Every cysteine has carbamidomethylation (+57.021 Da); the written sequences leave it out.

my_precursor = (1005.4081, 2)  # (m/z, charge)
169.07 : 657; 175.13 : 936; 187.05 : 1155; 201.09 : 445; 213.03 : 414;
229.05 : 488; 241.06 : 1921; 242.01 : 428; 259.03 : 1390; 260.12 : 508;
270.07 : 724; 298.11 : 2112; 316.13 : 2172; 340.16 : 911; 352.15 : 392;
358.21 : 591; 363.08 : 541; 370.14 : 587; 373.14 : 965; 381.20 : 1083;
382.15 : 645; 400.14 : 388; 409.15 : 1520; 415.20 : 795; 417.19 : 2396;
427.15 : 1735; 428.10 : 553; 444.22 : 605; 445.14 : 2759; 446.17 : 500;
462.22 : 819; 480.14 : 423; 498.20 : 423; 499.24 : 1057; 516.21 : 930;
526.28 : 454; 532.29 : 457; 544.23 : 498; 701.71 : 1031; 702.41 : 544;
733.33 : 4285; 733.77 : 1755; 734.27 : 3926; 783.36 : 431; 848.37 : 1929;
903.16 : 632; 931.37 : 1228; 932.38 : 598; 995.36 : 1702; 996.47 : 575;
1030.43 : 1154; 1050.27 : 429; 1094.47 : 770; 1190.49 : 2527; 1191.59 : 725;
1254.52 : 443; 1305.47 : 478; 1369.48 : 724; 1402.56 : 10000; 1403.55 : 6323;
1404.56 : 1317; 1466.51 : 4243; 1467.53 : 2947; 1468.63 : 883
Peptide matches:
1. EGEEVPDCVM[+15.9949]DSNDLER - confident
Mods: oxidation on M10; Theoretical neutral mass: 2008.7990 Da; Mass error: +1.3 ppm; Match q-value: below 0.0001; Species: Trichodesmium erythraeum; Neutral mass: 2008.802 Da
Identified fragments: b2-H2O 169.07, y1 175.13, b2 187.05, b3-H2O 298.11, b3 316.13, y3-NH3 400.14, y3 417.19, b4-H2O 427.15, b4 445.14, b4 isotope 446.17, y8 2+ 498.20, a5 516.21, b5-H2O 526.28, y4 532.29, b5 544.23, y6 733.33, y12 2+ 733.77, y13 2+ 783.36, y7 848.37, y8 995.36, y9 1094.47, y10 1254.52, y11 1369.48, y12 1466.51, y12 isotope 1467.53

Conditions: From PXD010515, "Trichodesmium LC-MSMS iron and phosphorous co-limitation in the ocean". Material from Trichodesmium erythraeum IMS101 was analysed. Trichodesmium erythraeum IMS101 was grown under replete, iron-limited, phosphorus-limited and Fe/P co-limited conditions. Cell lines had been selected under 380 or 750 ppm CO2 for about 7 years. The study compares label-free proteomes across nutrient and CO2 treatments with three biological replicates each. The sample: strain: IMS101. Digestion enzyme: trypsin. The experiment used Orbitrap Fusion as its mass spectrometer. MS2 resolution: low (0.5 m/z tolerance).